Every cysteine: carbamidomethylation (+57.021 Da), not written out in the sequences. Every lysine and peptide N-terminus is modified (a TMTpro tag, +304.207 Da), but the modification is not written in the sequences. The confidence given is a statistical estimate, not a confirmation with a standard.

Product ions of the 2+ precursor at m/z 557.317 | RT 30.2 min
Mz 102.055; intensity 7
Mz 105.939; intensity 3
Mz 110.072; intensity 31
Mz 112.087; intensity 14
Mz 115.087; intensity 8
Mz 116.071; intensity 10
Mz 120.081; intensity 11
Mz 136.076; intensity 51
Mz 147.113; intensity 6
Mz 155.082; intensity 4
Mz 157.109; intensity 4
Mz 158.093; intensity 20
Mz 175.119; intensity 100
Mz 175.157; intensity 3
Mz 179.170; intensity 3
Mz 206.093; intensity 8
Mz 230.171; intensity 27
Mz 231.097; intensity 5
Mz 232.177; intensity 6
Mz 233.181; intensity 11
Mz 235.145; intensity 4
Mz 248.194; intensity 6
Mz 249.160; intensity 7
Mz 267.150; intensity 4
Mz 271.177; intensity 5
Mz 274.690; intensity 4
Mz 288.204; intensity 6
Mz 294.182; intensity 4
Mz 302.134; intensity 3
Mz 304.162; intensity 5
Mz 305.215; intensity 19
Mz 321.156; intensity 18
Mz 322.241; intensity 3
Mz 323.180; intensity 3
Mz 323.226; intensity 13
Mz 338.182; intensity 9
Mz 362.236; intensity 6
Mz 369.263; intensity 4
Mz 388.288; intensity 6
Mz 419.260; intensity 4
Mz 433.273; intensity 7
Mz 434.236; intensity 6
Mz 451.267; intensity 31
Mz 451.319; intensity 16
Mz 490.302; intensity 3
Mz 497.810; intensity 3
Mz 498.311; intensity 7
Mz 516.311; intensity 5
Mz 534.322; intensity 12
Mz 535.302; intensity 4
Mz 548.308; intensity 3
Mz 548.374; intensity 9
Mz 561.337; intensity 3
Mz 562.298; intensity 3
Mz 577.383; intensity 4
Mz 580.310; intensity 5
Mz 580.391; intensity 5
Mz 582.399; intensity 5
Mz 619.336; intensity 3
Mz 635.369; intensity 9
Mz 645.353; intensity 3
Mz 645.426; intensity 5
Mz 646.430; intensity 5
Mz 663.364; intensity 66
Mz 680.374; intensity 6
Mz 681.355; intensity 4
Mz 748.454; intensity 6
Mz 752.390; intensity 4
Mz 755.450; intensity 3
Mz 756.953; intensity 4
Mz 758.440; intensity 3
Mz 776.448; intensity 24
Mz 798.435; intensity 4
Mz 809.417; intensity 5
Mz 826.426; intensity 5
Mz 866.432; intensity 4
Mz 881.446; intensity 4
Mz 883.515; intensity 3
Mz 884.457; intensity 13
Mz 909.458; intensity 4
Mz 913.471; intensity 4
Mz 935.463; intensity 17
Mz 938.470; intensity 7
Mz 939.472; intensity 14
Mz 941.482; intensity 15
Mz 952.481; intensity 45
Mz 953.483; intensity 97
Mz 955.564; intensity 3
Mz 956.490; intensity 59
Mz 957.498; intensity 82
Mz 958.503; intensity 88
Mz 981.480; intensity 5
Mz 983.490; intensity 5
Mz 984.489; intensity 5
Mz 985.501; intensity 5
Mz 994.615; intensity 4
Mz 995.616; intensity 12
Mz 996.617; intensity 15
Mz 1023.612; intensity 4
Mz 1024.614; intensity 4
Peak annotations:
* 102.055 = Imm-E
* 112.087 = Imm-R-NH3
* 136.076 = Imm-Y
* 157.109 = y1-H2O
* 158.093 = y1-NH3
* 175.119 = y1
* 302.134 = int. ATE
* 305.215 = tag ion
* 321.156 = y2-NH3
* 338.182 = y2
* 362.236 = b1
* 433.273 = b2
* 434.236 = y3-NH3
* 451.267 = y3
* 516.311 = b3-H2O
* 534.322 = b3
* 548.308 = precursor-H2O++
* 562.298 = y4-H2O
* 580.310 = y4
* 635.369 = a4
* 645.353 = b4-H2O
* 663.364 = b4
* 681.355 = y5
* 748.454 = a5
* 752.390 = y6
* 758.440 = b5-H2O
* 776.448 = b5
Best hit: GATELYR (0.99)
Modified residues: only the fixed ones
Theoretical neutral mass: 1112.6151 Da
Intensity explained: 35%
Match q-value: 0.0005
Protein match: Heparan sulfate 2-O-sulfotransferase 1 (HS2ST1, Q7LGA3)
Position in protein: 274-280

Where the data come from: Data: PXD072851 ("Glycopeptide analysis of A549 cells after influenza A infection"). The sample was digested using trypsin. The experiment used HCD for fragmentation.